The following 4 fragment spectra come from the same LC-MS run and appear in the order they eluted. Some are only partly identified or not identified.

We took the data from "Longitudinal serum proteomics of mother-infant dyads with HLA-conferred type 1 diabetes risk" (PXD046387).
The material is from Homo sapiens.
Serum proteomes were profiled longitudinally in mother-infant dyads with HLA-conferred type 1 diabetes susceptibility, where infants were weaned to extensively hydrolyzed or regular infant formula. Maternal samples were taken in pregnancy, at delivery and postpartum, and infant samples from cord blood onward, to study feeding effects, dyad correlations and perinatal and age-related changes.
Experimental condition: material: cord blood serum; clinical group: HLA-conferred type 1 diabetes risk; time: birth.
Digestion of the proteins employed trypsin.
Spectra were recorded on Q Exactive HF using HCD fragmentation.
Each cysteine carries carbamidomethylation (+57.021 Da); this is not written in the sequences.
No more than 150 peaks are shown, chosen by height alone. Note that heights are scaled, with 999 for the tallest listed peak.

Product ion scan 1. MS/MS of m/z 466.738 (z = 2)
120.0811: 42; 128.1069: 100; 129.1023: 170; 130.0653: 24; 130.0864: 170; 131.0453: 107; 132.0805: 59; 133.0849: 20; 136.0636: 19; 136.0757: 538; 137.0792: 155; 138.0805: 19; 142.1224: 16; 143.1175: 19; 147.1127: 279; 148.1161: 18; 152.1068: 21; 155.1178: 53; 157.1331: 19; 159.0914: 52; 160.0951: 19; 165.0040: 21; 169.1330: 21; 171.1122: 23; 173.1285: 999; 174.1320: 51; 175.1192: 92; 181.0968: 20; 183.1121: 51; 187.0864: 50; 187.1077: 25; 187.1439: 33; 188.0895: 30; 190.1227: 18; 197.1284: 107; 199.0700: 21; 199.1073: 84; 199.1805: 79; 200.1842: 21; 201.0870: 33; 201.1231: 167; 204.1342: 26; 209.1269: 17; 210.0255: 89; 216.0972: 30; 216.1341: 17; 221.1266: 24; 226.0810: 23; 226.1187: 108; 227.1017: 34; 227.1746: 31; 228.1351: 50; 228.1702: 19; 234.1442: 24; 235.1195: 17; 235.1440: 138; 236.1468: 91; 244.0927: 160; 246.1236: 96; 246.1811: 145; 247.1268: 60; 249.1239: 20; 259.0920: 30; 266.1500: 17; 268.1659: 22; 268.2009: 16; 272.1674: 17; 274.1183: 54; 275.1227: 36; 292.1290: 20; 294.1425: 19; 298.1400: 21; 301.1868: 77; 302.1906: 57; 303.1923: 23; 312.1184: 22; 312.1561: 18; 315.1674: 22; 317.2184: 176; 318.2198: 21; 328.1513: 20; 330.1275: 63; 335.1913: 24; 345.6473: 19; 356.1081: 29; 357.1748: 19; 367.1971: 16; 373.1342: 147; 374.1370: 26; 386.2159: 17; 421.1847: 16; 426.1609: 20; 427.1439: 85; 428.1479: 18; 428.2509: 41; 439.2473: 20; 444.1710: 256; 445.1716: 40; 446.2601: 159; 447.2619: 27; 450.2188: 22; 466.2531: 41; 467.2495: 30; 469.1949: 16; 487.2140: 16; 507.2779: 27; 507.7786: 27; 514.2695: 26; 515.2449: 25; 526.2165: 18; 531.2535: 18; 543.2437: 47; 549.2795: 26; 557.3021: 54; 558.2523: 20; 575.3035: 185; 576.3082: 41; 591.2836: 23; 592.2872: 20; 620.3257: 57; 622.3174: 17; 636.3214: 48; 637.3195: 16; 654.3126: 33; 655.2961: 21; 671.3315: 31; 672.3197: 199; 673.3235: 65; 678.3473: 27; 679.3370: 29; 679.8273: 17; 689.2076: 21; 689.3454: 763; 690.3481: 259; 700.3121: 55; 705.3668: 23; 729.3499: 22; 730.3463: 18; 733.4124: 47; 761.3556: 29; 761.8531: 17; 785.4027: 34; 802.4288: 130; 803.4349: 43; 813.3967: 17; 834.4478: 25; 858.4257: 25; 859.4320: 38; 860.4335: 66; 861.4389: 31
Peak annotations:
147.1127	y_1
246.1811	y_2
317.2184	y_3
446.2601	y_4
575.3035	y_5
689.3454	y_6
802.4288	y_7
131.0453	b_1
487.2140	b_4
129.1023	y_1-H2O
130.0864	y_1-NH3
228.1702	y_2-H2O
428.2509	y_4-H2O
671.3315	y_6-H2O
672.3197	y_6-NH3
785.4027	y_7-NH3
226.1187	b_2-H2O
216.1341	a_2
312.1184	internal EEA-H2O
330.1275	internal EEA
357.1748	internal LNE
373.1342	internal NEE
444.1710	internal NEEA
148.1161	y_1 isotope
318.2198	y_3 isotope
374.1370	internal NEE isotope
445.1716	internal NEEA isotope
447.2619	y_4 isotope
576.3082	y_5 isotope
673.3235	y_6-NH3 isotope
690.3481	y_6 isotope
803.4349	y_7 isotope
Likeliest peptide: (carb)-SLNEEAVK - high, 90%
Source protein: Alpha-2-macroglobulin (A2M, P01023)
Location: 1169-1176
Organism: Homo sapiens
Measured neutral mass: 931.461 Da
Order taken from the database: none

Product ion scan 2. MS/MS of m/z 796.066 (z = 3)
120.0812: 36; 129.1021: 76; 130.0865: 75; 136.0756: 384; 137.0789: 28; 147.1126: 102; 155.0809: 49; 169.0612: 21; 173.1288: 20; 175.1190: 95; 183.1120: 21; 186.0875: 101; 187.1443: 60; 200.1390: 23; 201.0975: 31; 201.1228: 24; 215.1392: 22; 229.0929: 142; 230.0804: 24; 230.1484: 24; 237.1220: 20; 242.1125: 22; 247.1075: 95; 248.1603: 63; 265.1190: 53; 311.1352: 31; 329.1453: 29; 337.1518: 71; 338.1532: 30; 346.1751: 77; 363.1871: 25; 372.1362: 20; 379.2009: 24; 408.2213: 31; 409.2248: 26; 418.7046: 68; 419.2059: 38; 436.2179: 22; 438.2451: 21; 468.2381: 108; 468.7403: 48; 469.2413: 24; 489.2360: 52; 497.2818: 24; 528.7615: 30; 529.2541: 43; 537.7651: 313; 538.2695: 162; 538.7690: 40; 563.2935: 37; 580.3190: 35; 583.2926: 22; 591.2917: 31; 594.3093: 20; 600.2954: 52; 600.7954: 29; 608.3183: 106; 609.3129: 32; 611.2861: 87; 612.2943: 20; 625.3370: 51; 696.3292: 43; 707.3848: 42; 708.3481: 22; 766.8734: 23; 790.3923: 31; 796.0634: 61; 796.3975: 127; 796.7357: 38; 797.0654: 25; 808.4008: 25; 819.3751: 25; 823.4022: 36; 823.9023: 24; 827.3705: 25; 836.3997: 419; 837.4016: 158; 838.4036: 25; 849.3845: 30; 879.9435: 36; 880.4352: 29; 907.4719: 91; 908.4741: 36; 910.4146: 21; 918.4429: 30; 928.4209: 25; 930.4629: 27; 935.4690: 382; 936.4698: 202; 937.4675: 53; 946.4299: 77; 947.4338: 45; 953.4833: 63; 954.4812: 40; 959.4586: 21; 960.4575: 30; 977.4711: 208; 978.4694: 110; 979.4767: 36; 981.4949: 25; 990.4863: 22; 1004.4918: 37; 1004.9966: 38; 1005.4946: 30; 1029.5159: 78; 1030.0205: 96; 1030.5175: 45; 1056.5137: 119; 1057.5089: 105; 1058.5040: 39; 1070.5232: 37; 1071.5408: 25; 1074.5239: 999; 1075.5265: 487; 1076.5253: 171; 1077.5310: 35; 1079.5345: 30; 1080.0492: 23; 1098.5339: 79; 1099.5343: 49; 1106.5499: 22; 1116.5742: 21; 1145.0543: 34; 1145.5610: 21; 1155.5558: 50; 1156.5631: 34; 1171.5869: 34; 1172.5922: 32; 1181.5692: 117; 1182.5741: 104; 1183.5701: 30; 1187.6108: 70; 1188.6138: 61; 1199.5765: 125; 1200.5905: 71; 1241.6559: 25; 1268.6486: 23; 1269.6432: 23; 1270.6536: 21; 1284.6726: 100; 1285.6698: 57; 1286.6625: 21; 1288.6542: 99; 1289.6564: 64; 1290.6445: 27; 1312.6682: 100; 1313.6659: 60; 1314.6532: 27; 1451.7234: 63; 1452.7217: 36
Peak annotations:
147.1126	y_1
248.1603	y_2
379.2009	y_3
977.4711	y_8
489.2360	y_8++
1074.5239	y_9
537.7651	y_9++
1187.6108	y_10
594.3093	y_10++
1288.6542	y_11
1451.7234	y_12
229.0929	b_2
611.2861	b_5
708.3481	b_6
836.3997	b_7
418.7046	b_7++
935.4690	b_8
468.2381	b_8++
1098.5339	b_9
1199.5765	b_10
600.2954	b_10++
1312.6682	b_11
1004.4918	b_17++
129.1021	y_1-H2O
130.0865	y_1-NH3
230.1484	y_2-H2O
959.4586	y_8-H2O
1056.5137	y_9-H2O
528.7615	y_9-H2O++
529.2541	y_9-NH3++
879.9435	y_15-NH3++
819.3751	b_7-NH3
918.4429	b_8-NH3
1181.5692	b_10-H2O
591.2917	b_10-H2O++
201.0975	a_2
583.2926	a_5
808.4008	a_7
907.4719	a_8
1171.5869	a_10
1284.6726	a_11
790.3923	p-NH3+++
796.0634	p+++
187.1443	internal TL-CO
215.1392	internal TL
237.1220	internal YT-CO
247.1075	internal YT-H2O
265.1190	internal YT
438.2451	internal PPSR
608.3183	internal PREPQ
696.3292	internal PPSREE
707.3848	internal PREPQV
136.0756	imm Y
137.0789	imm Y isotope
419.2059	b_7++ isotope
468.7403	b_8++ isotope
469.2413	b_8++ 2nd isotope
538.2695	y_9++ isotope
538.7690	y_9++ 2nd isotope
600.7954	b_10++ isotope
612.2943	b_5 isotope
796.3975	p+++ isotope
796.7357	p+++ 2nd isotope
797.0654	p+++ 3rd isotope
837.4016	b_7 isotope
838.4036	b_7 2nd isotope
908.4741	a_8 isotope
936.4698	b_8 isotope
937.4675	b_8 2nd isotope
978.4694	y_8 isotope
979.4767	y_8 2nd isotope
1004.9966	b_17++ isotope
1005.4946	b_17++ 2nd isotope
1057.5089	y_9-H2O isotope
1058.5040	y_9-H2O 2nd isotope
1075.5265	y_9 isotope
1076.5253	y_9 2nd isotope
1077.5310	y_9 3rd isotope
1099.5343	b_9 isotope
1172.5922	a_10 isotope
1182.5741	b_10-H2O isotope
1183.5701	b_10-H2O 2nd isotope
1188.6138	y_10 isotope
1200.5905	b_10 isotope
1285.6698	a_11 isotope
1286.6625	a_11 2nd isotope
1289.6564	y_11 isotope
1313.6659	b_11 isotope
1452.7217	y_12 isotope
Likeliest peptide: (carb)-GQPREPQVYTLPPSREEMTK - moderate, 75%; else something unlisted - very low, 25%
Measured neutral mass: 2385.176 Da

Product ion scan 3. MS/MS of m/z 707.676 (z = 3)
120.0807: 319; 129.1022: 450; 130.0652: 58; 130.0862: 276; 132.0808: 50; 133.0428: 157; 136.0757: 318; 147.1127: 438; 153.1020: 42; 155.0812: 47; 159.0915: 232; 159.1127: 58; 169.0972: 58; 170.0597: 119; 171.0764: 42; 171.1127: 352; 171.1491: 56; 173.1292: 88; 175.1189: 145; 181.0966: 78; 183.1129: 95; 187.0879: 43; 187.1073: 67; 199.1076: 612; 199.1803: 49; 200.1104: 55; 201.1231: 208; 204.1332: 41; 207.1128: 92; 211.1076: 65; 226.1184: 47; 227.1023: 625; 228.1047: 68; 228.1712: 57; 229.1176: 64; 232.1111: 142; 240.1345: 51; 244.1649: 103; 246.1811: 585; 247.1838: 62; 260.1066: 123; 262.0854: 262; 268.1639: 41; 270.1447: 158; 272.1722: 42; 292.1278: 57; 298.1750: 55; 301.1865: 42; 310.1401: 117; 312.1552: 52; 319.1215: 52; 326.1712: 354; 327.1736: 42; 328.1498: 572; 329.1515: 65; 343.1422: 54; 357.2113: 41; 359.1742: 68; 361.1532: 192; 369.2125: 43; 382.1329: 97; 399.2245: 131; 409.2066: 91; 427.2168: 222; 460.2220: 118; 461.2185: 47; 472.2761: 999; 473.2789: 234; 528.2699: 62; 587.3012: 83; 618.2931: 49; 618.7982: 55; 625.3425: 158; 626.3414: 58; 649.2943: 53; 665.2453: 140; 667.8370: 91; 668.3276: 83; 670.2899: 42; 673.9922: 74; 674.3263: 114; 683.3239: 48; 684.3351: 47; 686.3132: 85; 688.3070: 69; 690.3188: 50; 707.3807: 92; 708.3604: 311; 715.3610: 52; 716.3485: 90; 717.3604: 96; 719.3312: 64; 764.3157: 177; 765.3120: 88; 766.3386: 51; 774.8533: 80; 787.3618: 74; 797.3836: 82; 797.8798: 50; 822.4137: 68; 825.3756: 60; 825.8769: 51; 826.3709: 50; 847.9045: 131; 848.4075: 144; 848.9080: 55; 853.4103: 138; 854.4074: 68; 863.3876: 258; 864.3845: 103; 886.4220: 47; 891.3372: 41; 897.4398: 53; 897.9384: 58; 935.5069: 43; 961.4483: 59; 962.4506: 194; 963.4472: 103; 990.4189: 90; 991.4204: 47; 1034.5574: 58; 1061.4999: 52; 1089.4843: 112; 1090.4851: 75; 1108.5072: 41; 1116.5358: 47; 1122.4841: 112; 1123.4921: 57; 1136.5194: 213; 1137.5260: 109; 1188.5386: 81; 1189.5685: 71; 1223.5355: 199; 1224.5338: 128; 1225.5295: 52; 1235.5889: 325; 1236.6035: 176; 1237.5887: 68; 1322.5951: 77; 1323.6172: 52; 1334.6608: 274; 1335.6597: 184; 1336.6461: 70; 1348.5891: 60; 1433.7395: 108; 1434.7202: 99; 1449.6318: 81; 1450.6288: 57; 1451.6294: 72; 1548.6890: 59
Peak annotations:
147.1127	y_1
246.1811	y_2
472.2761	y_4
587.3012	y_5
716.3485	y_6
853.4103	y_7
1136.5194	y_10
1235.5889	y_11
618.2931	y_11++
1334.6608	y_12
667.8370	y_12++
1433.7395	y_13
717.3604	y_13++
797.3836	y_14++
847.9045	y_15++
897.4398	y_16++
673.9922	y_18+++
199.1076	b_2
328.1498	b_3
427.2168	b_4
528.2699	b_5
688.3070	b_6
787.3618	b_7
886.4220	b_8
825.3756	b_15++
129.1022	y_1-H2O
130.0862	y_1-NH3
228.1712	y_2-H2O
357.2113	y_3-H2O
181.0966	b_2-H2O
310.1401	b_3-H2O
409.2066	b_4-H2O
670.2899	b_6-H2O
171.1127	a_2
399.2245	a_4
159.1127	internal VS-CO
169.0972	internal VS-H2O
173.1292	internal VT-CO
183.1129	internal VT-H2O
187.1073	internal VS
201.1231	internal VT
211.1076	internal EV-H2O
227.1023	internal PE
229.1176	internal EV
232.1111	internal CV-CO
260.1066	internal CV
262.0854	internal TC
326.1712	internal PEV
343.1422	internal VTC-H2O
359.1742	internal CVV
361.1532	internal VTC
382.1329	internal HED
460.2220	internal VTCV
686.3132	internal PEVTCV
133.0428	imm C(cam)
200.1104	b_2 isotope
228.1047	internal PE isotope
247.1838	y_2 isotope
327.1736	internal PEV isotope
329.1515	b_3 isotope
473.2789	y_4 isotope
618.7982	y_11++ isotope
674.3263	y_18+++ isotope
797.8798	y_14++ isotope
825.8769	b_15++ isotope
848.4075	y_15++ isotope
848.9080	y_15++ 2nd isotope
854.4074	y_7 isotope
897.9384	y_16++ isotope
1137.5260	y_10 isotope
1335.6597	y_12 isotope
Likeliest peptide: TPEVTCVVVD(-h2o)VSHEDPEVK - low, 60%; else TPEVTCVVVDVS(-h2o)HEDPEVK - very low, 25%
The fragments leave the site open.
Measured neutral mass: 2120.006 Da

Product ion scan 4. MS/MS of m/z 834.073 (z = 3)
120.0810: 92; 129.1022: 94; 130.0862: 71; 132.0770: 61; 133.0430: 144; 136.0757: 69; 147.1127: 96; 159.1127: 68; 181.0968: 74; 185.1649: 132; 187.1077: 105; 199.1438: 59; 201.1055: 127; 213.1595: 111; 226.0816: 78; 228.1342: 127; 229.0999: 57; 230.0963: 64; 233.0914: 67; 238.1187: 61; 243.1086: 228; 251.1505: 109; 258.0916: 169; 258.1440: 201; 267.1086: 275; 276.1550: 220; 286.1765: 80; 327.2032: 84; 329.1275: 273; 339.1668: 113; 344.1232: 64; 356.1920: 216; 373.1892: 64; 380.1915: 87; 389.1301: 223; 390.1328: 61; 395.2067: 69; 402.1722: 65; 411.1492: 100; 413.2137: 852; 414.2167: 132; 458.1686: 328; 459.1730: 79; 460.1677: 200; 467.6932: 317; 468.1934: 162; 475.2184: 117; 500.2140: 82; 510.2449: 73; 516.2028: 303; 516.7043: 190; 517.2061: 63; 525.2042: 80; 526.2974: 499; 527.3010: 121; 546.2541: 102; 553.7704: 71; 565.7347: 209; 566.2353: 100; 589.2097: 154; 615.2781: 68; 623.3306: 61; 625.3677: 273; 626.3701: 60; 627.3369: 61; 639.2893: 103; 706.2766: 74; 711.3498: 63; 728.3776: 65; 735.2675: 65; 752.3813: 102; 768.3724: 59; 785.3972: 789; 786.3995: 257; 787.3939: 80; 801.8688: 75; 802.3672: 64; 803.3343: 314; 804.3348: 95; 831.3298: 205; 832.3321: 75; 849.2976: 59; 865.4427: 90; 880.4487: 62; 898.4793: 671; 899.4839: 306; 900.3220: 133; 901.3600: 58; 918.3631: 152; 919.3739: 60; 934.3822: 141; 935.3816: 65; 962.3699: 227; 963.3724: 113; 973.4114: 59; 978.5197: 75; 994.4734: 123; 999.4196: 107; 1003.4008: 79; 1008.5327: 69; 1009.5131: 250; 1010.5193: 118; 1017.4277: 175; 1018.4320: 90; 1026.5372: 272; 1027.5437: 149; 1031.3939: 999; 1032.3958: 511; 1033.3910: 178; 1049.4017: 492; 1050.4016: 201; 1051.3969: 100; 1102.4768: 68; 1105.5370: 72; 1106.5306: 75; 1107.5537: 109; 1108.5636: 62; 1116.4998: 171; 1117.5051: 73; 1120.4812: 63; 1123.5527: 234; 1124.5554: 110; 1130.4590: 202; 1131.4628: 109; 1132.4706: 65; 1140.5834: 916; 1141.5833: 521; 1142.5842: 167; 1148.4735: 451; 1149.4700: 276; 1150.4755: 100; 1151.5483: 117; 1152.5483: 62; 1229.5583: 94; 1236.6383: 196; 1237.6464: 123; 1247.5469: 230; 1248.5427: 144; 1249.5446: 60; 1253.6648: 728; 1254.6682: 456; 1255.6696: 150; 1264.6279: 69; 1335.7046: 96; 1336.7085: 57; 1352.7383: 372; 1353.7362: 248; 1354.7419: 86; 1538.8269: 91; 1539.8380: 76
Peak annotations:
147.1127	y_1
276.1550	y_2
413.2137	y_3
526.2974	y_4
625.3677	y_5
785.3972	y_6
898.4793	y_7
1026.5372	y_8
1140.5834	y_9
1253.6648	y_10
627.3369	y_10++
1352.7383	y_11
1538.8269	y_13
229.0999	b_2
389.1301	b_3
460.1677	b_4
589.2097	b_5
849.2976	b_7
962.3699	b_8
1049.4017	b_9
1148.4735	b_10
1247.5469	b_11
129.1022	y_1-H2O
130.0862	y_1-NH3
258.1440	y_2-H2O
395.2067	y_3-H2O
768.3724	y_6-NH3
1008.5327	y_8-H2O
1009.5131	y_8-NH3
1123.5527	y_9-NH3
1236.6383	y_10-NH3
1335.7046	y_11-NH3
1031.3939	b_9-H2O
1130.4590	b_10-H2O
201.1055	a_2
934.3822	a_8
1120.4812	a_10
159.1127	internal SV-CO
185.1649	internal VL-CO
187.1077	internal SV
199.1438	internal VV
213.1595	internal VL
228.1342	internal LN
230.0963	internal PC-CO
243.1086	internal NQ
251.1505	internal LH
258.0916	internal PC
267.1086	internal HE
286.1765	internal SVV
327.2032	internal VLN
329.1275	internal PCA
356.1920	internal LNQ
373.1892	internal LCV
380.1915	internal LHE
458.1686	internal PCAE
510.2449	internal CVLH
133.0430	imm C(cam)
136.0757	imm Y
390.1328	b_3 isotope
414.2167	y_3 isotope
459.1730	internal PCAE isotope
527.3010	y_4 isotope
626.3701	y_5 isotope
786.3995	y_6 isotope
899.4839	y_7 isotope
935.3816	a_8 isotope
963.3724	b_8 isotope
1010.5193	y_8-NH3 isotope
1027.5437	y_8 isotope
1032.3958	b_9-H2O isotope
1033.3910	b_9-H2O 2nd isotope
1050.4016	b_9 isotope
1051.3969	b_9 2nd isotope
1124.5554	y_9-NH3 isotope
1131.4628	b_10-H2O isotope
1132.4706	b_10-H2O 2nd isotope
1141.5833	y_9 isotope
1142.5842	y_9 2nd isotope
1149.4700	b_10 isotope
1150.4755	b_10 2nd isotope
1237.6464	y_10-NH3 isotope
1248.5427	b_11 isotope
1249.5446	b_11 2nd isotope
1254.6682	y_10 isotope
1255.6696	y_10 2nd isotope
1336.7085	y_11-NH3 isotope
1353.7362	y_11 isotope
1354.7419	y_11 2nd isotope
1539.8380	y_13 isotope
Likeliest peptide: MPCAED(-h2o)YLSVVLNQLCVLHEK - moderate, 70%; else PMCAED(-h2o)YLSVVLNQLCVLHEK - very low, 5%; else MPCAE(-h2o)DYLSVVLNQLCVLHEK - very low, 5%; else something unlisted - very low, 20%
Measured neutral mass: 2499.197 Da